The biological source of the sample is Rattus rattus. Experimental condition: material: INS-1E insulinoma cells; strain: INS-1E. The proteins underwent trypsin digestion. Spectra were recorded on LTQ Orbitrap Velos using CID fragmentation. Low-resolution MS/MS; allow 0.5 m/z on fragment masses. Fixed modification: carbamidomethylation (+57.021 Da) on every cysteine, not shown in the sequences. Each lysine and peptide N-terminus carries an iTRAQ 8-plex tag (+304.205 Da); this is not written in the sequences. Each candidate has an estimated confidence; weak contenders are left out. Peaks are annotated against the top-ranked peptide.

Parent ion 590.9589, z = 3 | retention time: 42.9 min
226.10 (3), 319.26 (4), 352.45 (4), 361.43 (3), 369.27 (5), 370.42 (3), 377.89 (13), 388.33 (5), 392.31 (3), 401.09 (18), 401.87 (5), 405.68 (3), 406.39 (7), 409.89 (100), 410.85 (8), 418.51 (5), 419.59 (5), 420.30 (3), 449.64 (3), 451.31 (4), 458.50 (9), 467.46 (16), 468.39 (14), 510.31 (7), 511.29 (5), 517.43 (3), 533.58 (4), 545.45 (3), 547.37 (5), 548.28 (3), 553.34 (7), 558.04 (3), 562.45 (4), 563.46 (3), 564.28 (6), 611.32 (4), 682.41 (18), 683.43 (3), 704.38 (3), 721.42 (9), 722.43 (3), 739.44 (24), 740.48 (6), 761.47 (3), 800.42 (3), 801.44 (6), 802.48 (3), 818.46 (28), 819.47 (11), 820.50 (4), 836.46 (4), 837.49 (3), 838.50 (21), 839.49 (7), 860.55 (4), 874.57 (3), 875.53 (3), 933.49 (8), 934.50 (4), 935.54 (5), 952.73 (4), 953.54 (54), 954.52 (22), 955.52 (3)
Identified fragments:
510.31  y4
721.42  y6
818.46  y7
409.89  y7++
933.49  y8
467.46  y8++
545.45  y10++
406.39  b1
553.34  b2
682.41  b3
739.44  b4
838.50  b5
953.54  b6
458.50  y8-H2O++
935.54  b6-H2O
722.43  y6 13C
740.48  b4 13C
819.47  y7 13C
839.49  b5 13C
934.50  y8 13C
954.52  b6 13C
Putative IDs: {"TFEGVDPQT(-18.01)TSM(+15.99)R": "70%", "TFEGVDPQTT(-18.01)SM(+15.99)R": "10%"}
The site of the modification is ambiguous.
Precursor neutral mass: 1769.855 Da